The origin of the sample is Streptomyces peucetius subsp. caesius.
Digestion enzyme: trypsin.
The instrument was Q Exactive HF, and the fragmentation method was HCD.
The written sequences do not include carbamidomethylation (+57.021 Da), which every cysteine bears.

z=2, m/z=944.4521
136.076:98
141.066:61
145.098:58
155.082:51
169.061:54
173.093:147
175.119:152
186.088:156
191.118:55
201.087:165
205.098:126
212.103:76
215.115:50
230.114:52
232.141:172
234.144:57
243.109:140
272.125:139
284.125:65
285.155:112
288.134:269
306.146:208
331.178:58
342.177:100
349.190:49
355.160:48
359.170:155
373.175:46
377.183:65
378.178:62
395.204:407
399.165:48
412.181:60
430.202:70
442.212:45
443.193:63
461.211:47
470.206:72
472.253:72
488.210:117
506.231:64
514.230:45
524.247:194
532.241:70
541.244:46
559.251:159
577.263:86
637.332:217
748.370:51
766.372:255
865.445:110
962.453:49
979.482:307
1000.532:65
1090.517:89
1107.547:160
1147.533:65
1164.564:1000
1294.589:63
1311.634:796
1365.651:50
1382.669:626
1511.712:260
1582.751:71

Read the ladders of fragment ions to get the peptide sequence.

The 2+ precursor ion, m/z 944.4521, has neutral mass 1886.890 Da.

y ions in order from the C-terminus, measured from water plus a proton (19.018):
y1 175.119: +156.101 = R
y2 232.141: +57.022 = G
y3 395.204: +163.063 = Y
y4 524.247: +129.043 = E
y5 637.332: +113.085 = L/I
y6 766.372: +129.040 = E
y7 865.445: +99.073 = V
y8 979.482: +114.037 = N
y9 1107.547: +128.065 = Q
y10 1164.564: +57.017 = G
y11 1311.634: +147.070 = F
y12 1382.669: +71.035 = A
y13 1511.712: +129.043 = E
y14 1582.751: +71.039 = A
From the end of the y ladder to the whole peptide (MH+): 305.15 = an unread stretch

b series, N-terminal residue first, counted from a proton (1.007):
b2 205.098: +204.091 = a gap that could be F + G
b3 306.146: +101.048 = T
b4 377.183: +71.037 = A
b5 506.231: +129.048 = E
b6 577.263: +71.032 = A

These steps get as far as <gap 204.091>TAEAFGQNVELEYGR, leaving the gaps open. Leu and Ile weigh the same, so both are written L.

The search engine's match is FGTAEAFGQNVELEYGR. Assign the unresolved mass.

The gap of 204.091 is FG, calculated 204.090.
Calculated mass 1886.880 Da; observed 1886.890 Da.

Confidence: almost certain, 99%
Identified fragments: imm(Y) 136.076 | TA-CO internal 145.098 | TA-H2O internal 155.082 | TA internal 173.093 | y1 175.119 | GQ internal 186.088 | AE internal 201.087 | b2 205.098 | GTA-H2O internal 212.103 | y2-NH3 215.115 | GTA internal 230.114 | y2 232.141 | QN internal 243.109 | AEA internal 272.125 | b3-H2O 288.134 | b3 306.146 | QNV internal 342.177 | a4 349.190 | b4-H2O 359.170 | TAEA internal 373.175 | b4 377.183 | y3-NH3 378.178 | y3 395.204 | b5-H2O 488.210 | b5 506.231 | y4 524.247 | b6-H2O 559.251 | b6 577.263 | y5 637.332 | y6-H2O 748.370 | y6 766.372 | y7 865.445 | y8-NH3 962.453 | y8 979.482 | y9-NH3 1090.517 | y9 1107.547 | y10-NH3 1147.533 | y10 1164.564 | y11 1311.634 | y12-NH3 1365.651 | y12 1382.669 | y13 1511.712 | y14 1582.751